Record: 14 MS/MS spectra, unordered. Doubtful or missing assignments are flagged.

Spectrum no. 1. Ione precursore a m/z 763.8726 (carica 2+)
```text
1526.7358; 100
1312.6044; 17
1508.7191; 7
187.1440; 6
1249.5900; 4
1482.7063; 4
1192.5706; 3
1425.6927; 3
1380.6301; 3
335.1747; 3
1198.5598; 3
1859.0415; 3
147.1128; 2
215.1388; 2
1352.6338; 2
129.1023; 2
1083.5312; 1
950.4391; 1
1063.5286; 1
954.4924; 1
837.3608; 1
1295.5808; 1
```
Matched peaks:
mz,ion
147.1128,y1 +K
335.1747,y3 +GM
954.4924,y8
1083.5312,y9 +E
1198.5598,y10 +D
1312.6044,y11 +N
1425.6927,y12 +L
215.1388,b2 +TL
837.3608,b7
950.4391,b8 +I
1063.5286,b9 +I
1192.5706,b10 +E
1249.5900,b11 +G
1380.6301,b12 +M
129.1023,y1-H2O
1295.5808,y11-NH3
187.1440,a2
1352.6338,a12
1526.7358,p
Proposed sequence: TLNDELEIIEGMK + a sodium ion in place of a proton (+21.982 Da) (site open) - probable, 90%

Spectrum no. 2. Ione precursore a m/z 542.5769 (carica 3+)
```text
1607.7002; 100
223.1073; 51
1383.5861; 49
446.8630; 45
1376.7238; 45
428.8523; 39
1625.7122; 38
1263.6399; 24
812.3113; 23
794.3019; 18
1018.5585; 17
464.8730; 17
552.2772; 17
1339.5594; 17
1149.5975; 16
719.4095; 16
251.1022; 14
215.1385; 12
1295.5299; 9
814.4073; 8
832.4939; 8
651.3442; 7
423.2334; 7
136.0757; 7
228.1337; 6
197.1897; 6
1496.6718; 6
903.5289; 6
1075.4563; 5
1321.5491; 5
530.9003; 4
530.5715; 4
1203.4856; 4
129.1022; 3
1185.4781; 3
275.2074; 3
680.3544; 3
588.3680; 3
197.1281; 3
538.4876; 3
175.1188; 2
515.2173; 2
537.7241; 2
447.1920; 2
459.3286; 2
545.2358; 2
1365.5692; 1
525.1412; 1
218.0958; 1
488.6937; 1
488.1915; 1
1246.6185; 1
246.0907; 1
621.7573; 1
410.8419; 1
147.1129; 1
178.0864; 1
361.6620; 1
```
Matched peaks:
mz,ion
175.1188,y1 +R
423.2334,y3 +FT
552.2772,y4 +E
651.3442,y5 +V
814.4073,y6 +Y
1185.4781,y9 +AFD(ca)
1383.5861,y11 +PT
1496.6718,y12 +L
812.3113,b7
1203.4856,b10 +YVE
1365.5692,y11-H2O
794.3019,b7-H2O
215.1385,a2
1625.7122,p
136.0757,immonium Y
Proposed sequence: ELPTAFDYVEFTR and a calcium ion in place of two protons (+37.947 Da), position not fixed by the fragments - probable, 90%

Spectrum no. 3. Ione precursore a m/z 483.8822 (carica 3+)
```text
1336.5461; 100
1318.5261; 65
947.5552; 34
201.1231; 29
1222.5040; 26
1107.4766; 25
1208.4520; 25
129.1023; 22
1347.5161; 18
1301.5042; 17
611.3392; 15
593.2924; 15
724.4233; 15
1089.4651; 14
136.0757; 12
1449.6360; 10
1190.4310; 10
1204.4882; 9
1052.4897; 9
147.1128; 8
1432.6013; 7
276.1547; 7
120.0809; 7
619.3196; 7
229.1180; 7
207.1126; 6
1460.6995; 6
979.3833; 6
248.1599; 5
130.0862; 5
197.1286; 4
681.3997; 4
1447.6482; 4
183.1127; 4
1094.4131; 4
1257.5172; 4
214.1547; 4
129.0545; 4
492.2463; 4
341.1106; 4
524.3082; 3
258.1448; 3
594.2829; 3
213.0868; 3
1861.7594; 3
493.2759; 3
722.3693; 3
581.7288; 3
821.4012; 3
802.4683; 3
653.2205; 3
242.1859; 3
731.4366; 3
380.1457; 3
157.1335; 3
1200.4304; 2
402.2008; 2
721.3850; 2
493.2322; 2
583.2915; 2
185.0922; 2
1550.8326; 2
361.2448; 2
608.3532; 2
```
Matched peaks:
mz,ion
147.1128,y1 +K
493.2759,y4 +FQA
1107.4766,y9
1222.5040,y10 +D
1336.5461,y11 +N
129.1023,y1-H2O
130.0862,y1-NH3
201.1231,y2-NH3
1089.4651,y9-H2O
1204.4882,y10-H2O
1318.5261,y11-H2O
1449.6360,p
120.0809,immonium F
136.0757,immonium Y
Proposed sequence: LNDGNEYLFQAK, carrying a calcium ion in place of two protons (+37.947 Da) at an undetermined site - uncertain, 40%

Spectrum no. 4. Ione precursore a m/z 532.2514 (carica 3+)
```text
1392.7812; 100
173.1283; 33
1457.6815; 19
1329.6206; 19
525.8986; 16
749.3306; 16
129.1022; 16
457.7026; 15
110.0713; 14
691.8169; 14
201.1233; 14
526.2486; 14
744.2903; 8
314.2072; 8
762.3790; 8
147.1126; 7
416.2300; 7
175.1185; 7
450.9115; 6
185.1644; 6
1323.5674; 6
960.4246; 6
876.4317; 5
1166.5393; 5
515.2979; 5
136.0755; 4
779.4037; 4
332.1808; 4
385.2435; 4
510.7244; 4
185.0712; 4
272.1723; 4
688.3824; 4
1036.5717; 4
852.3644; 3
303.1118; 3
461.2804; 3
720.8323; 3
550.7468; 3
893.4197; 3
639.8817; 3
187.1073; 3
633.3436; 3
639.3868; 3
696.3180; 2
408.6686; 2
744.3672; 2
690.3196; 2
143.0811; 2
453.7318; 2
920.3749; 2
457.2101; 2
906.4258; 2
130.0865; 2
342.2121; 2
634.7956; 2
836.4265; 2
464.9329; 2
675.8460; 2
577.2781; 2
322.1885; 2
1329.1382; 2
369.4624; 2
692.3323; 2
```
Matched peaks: no ion series assigned
Proposed sequence: not identified

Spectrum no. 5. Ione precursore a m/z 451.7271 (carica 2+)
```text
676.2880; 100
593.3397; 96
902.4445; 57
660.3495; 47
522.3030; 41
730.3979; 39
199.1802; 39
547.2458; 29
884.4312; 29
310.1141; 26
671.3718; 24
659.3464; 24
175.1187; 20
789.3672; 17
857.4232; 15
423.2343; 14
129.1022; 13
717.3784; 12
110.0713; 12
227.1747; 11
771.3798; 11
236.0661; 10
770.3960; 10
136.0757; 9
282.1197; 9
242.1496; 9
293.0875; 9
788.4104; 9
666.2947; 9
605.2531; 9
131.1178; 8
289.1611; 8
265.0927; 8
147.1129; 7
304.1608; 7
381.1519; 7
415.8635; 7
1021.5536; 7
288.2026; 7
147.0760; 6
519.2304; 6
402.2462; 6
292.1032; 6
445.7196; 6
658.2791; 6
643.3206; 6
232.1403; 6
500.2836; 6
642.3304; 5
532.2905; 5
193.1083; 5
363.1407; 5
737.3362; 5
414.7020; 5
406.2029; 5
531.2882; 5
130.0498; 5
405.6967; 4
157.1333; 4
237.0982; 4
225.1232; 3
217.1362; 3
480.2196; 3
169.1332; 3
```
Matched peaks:
mz,ion
175.1187,y1 +R
423.2343,y3 +FT
522.3030,y4 +V
593.3397,y5 +A
310.1141,b2 +DH(cam)
381.1519,b3 +A
480.2196,b4 +V
770.3960,y6-NH3
292.1032,b2-H2O
363.1407,b3-H2O
282.1197,a2
902.4445,p
110.0713,immonium H
Proposed sequence: DH(cam)AVFTR - uncertain, 40%; else D(cam)HAVFTR - outside chance, 25%; else (cam)-DHAVFTR - outside chance, 25%
These differ only in where the modification sits.

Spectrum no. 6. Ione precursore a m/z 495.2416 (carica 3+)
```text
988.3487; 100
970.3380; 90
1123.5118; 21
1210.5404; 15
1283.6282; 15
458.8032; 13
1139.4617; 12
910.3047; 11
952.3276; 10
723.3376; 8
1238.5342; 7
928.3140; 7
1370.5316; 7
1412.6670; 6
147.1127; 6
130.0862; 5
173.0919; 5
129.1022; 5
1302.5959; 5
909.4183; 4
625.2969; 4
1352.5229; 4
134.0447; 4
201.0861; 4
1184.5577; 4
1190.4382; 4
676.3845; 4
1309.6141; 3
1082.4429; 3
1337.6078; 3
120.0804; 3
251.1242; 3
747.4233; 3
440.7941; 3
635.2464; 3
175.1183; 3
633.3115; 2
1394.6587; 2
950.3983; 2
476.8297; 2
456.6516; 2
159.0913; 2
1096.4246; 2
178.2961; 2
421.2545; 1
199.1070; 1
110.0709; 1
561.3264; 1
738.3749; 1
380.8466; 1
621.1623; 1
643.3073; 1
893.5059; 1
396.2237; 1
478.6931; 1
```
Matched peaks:
mz,ion
147.1127,y1 +K
1184.5577,y11
1283.6282,y12 +V
1412.6670,y13 +E
201.0861,b2 +AE
1082.4429,b10
1139.4617,b11 +G
1238.5342,b12 +V
1337.6078,b13 +V
129.1022,y1-H2O
130.0862,y1-NH3
633.3115,y12-H2O++
1394.6587,y13-H2O
173.0919,a2
1210.5404,a12
1309.6141,a13
120.0804,immonium F
Proposed sequence: AEVNTIPGFDGVVK with a calcium ion in place of two protons (+37.947 Da); the site is not settled - probable, 90%

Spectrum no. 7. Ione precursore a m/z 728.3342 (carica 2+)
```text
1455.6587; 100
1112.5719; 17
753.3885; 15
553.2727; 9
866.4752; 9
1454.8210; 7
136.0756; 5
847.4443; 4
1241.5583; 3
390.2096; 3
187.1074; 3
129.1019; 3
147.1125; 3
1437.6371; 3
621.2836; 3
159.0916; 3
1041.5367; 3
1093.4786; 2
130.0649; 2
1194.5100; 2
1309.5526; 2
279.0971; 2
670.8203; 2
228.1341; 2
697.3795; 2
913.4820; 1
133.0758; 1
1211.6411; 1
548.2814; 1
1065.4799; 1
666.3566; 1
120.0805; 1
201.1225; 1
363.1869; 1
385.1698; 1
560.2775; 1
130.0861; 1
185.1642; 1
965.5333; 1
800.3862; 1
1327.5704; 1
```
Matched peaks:
mz,ion
147.1125,y1 +K
363.1869,y3 +SE
1241.5583,y10
621.2836,y10++
670.8203,y11++ +V
1093.4786,b9
1309.5526,b11 +SE
129.1019,y1-H2O
130.0861,y1-NH3
187.1074,a2
1065.4799,a9
1455.6587,p
159.0916,immonium W
Proposed sequence: DVDEIEAWISEK and a sodium ion in place of a proton (+21.982 Da), position not fixed by the fragments - uncertain, 40%

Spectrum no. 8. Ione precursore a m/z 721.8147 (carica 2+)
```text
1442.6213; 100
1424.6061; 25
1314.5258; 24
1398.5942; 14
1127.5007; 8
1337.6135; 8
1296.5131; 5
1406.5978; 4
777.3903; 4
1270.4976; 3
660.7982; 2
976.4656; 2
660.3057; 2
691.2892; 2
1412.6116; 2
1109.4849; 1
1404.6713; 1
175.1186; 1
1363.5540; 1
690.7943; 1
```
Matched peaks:
mz,ion
1127.5007,y11
1296.5131,b12
1109.4849,y11-H2O
1442.6213,p
Proposed sequence: WETGEVQAQSAAK plus a calcium ion in place of two protons (+37.947 Da), site not determined - uncertain, 40%

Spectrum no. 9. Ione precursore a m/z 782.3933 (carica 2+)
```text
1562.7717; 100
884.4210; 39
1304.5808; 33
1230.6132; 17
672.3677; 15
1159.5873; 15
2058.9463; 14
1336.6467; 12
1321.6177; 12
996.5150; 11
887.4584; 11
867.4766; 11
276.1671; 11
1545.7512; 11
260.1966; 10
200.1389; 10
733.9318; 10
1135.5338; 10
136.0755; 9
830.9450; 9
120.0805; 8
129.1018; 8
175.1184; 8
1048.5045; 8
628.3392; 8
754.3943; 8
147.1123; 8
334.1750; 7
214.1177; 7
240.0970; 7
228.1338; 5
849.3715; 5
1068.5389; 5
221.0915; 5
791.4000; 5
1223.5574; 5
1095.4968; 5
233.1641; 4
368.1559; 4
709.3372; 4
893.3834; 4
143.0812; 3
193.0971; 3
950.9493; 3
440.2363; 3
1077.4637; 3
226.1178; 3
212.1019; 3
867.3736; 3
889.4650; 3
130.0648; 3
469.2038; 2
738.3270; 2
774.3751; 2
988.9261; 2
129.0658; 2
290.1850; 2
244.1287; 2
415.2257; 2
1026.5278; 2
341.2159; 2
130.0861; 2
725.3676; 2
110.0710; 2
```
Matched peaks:
mz,ion
147.1123,y1 +K
260.1966,y2 +L
849.3715,y7
1095.4968,y9 +FV
1223.5574,y10 +Q
1336.6467,y11 +I
725.3676,y12++ +I
228.1338,b2 +NI
341.2159,b3 +I
1304.5808,b11
709.3372,b12++ +L
129.1018,y1-H2O
130.0861,y1-NH3
200.1389,a2
110.0710,immonium H
120.0805,immonium F
Proposed sequence: NIIQFVHGEEDLK + a sodium ion in place of a proton (+21.982 Da) (site open) - probable, 90%

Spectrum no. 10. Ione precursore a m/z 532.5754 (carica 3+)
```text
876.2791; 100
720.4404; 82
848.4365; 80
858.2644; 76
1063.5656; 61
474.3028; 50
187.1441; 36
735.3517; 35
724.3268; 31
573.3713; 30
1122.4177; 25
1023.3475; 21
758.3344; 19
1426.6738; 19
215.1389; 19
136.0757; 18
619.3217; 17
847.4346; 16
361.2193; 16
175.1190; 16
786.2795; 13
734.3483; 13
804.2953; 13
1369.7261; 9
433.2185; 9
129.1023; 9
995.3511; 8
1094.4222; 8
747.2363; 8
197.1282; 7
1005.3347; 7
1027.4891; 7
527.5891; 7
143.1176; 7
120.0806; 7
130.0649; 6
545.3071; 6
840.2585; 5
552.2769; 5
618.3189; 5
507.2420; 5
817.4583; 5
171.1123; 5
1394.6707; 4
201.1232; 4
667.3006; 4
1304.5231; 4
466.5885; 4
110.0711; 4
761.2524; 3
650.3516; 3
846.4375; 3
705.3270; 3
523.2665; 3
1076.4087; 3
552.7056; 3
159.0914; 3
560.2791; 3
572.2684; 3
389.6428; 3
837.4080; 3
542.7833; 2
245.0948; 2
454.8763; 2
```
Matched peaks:
mz,ion
175.1190,y1 +R
361.2193,y3 +SV
474.3028,y4 +L
573.3713,y5 +V
720.4404,y6 +F
761.2524,b7
876.2791,b8 +D
1023.3475,b9 +F
1122.4177,b10 +V
817.4583,y7-H2O
858.2644,b8-H2O
1005.3347,b9-H2O
552.7056,b10-H2O++
1304.5231,b12-H2O
995.3511,a9
1094.4222,a10
201.1232,int(LS)
110.0711,immonium H
120.0806,immonium F
Proposed sequence: ESQSHPGDFVLSVR, carrying a calcium ion in place of two protons (+37.947 Da) at an undetermined site - uncertain, 40%

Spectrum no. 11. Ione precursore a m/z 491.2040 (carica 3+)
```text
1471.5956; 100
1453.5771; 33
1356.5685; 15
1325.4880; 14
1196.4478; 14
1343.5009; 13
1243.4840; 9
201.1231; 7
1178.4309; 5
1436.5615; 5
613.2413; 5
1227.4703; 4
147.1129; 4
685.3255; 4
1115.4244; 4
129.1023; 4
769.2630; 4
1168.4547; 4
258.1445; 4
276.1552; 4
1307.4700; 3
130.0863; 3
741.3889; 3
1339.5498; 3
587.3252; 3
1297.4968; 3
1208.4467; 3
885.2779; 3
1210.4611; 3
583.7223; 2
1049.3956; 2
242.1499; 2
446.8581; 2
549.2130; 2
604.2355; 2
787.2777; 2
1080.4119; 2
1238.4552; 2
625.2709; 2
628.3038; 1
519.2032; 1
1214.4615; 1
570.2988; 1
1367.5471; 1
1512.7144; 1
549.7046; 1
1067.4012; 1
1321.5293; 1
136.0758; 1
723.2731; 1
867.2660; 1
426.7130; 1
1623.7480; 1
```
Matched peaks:
mz,ion
147.1129,y1 +K
276.1552,y2 +E
787.2777,y6
1115.4244,y9 +GRD
1243.4840,y10 +Q
1356.5685,y11 +L
570.2988,b5
685.3255,b6 +D
1196.4478,b10
1325.4880,b11 +E
129.1023,y1-H2O
130.0863,y1-NH3
258.1445,y2-H2O
769.2630,y6-H2O
885.2779,y7-NH3
549.2130,y9-H2O++
549.7046,y9-NH3++
613.2413,y10-H2O++
1339.5498,y11-NH3
1178.4309,b10-H2O
1307.4700,b11-H2O
201.1231,a2
1168.4547,a10
1297.4968,a11
1471.5956,p
Proposed sequence: DLQGRDEQSEEK + a calcium ion in place of two protons (+37.947 Da) (site open) - probable, 90%

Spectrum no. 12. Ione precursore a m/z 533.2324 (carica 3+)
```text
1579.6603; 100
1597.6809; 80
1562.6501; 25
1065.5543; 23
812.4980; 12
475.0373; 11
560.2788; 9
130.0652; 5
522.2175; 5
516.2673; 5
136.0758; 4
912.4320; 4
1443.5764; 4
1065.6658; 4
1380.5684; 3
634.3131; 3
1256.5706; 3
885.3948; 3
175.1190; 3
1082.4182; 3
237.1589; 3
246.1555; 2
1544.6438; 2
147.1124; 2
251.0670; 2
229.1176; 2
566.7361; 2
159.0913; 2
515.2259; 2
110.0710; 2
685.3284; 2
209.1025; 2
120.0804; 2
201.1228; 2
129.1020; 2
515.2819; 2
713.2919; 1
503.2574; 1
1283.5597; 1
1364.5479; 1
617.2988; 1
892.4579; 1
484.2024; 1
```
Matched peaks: no ion series assigned
Proposed sequence: none found

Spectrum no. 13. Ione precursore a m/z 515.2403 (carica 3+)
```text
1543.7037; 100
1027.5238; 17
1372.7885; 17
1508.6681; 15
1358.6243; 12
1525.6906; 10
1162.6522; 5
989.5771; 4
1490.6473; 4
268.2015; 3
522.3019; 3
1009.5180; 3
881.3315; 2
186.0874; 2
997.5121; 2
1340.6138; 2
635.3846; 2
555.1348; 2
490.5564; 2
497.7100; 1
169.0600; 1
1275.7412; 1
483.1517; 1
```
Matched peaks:
mz,ion
522.3019,y4
635.3846,y5 +L
989.5771,y9
1358.6243,y12 +SED(ca)
186.0874,b2 +GQ
555.1348,b5 +SED(ca)
1340.6138,y12-H2O
169.0600,b2-NH3
1543.7037,p
Proposed sequence: GQSEDPGSLLSLFR and a calcium ion in place of two protons (+37.947 Da), position not fixed by the fragments - uncertain, 40%

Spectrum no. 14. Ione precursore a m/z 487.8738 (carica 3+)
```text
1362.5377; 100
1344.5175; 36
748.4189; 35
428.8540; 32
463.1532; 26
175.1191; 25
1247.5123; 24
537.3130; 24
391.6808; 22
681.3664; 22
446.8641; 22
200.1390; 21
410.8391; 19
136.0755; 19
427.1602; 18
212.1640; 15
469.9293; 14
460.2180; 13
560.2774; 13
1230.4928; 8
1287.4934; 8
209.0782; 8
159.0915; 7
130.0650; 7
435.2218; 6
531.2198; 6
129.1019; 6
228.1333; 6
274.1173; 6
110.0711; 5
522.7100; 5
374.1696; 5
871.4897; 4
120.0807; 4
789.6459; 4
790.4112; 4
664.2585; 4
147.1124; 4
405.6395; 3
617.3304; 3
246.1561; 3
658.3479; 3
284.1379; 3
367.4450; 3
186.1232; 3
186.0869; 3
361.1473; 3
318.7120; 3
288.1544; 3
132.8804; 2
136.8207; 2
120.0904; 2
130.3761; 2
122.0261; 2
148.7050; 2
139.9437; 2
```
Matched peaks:
mz,ion
175.1191,y1 +R
537.3130,y4 +FSK
531.2198,y8++
1247.5123,y9 +W
1362.5377,y10 +D
1287.4934,b10
522.7100,y8-NH3++
1230.4928,y9-NH3
1344.5175,y10-H2O
120.0807,immonium F
159.0915,immonium W
Proposed sequence: VDWQENDFSKR plus a calcium ion in place of two protons (+37.947 Da), site not determined - probable, 90%

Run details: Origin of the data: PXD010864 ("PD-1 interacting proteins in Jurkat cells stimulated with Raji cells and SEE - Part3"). The sample was sourced from Homo sapiens. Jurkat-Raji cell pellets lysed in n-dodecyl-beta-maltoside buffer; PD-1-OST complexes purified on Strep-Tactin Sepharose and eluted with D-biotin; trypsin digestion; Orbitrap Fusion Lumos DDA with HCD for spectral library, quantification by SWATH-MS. The proteins had been digested by trypsin. Data were collected on Orbitrap Fusion Lumos. The software merged each recognised isotope cluster into one peak at charge 1.